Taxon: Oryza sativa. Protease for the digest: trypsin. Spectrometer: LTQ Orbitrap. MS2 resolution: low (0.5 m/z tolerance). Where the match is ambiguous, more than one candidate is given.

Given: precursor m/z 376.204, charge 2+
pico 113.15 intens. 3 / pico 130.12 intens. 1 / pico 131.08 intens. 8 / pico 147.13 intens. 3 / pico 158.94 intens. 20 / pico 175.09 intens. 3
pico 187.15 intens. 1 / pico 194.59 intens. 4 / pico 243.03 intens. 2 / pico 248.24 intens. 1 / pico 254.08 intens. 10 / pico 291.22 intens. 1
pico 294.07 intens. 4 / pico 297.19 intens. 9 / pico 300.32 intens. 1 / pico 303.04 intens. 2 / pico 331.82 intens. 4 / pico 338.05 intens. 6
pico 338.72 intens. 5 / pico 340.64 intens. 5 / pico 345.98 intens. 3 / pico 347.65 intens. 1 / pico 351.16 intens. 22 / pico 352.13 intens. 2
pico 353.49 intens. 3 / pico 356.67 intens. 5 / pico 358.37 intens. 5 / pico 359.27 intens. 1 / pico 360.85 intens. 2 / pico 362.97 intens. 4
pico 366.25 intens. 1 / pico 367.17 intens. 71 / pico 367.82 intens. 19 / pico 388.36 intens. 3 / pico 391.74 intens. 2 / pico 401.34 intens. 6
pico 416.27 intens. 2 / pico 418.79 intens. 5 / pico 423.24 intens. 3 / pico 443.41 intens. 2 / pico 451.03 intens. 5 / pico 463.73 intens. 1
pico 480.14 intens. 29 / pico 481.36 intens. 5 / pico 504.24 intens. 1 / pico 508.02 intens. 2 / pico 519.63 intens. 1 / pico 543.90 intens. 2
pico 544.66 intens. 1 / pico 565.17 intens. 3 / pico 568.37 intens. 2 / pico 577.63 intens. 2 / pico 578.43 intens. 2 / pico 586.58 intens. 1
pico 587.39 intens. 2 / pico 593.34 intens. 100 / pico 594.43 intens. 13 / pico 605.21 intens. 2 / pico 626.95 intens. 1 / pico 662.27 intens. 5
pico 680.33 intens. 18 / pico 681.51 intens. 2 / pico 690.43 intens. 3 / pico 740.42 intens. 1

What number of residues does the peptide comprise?
Number of residues: 7.

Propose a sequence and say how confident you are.
ASLEGFK - very high, 99%

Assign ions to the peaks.
a_2: 131.08
y_1: 147.13
b_2: 158.94
b_3-H2O: 254.08
y_2: 294.07
y_5²⁺: 297.19
y_6²⁺: 340.64
y_3: 351.16
y_3 13C: 352.13
p-H2O²⁺: 367.17
b_4: 401.34
y_4: 480.14
b_6-H2O: 587.39
y_5: 593.34
y_5 13C: 594.43
y_6-H2O: 662.27
y_6: 680.33
y_6 13C: 681.51

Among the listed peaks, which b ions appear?
b2 and b4.

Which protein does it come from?
Os07g0687500 protein (OJ1150_E04.123, A0A0N7KP34), residues 226 to 232; number of other genes with the same peptide: 1.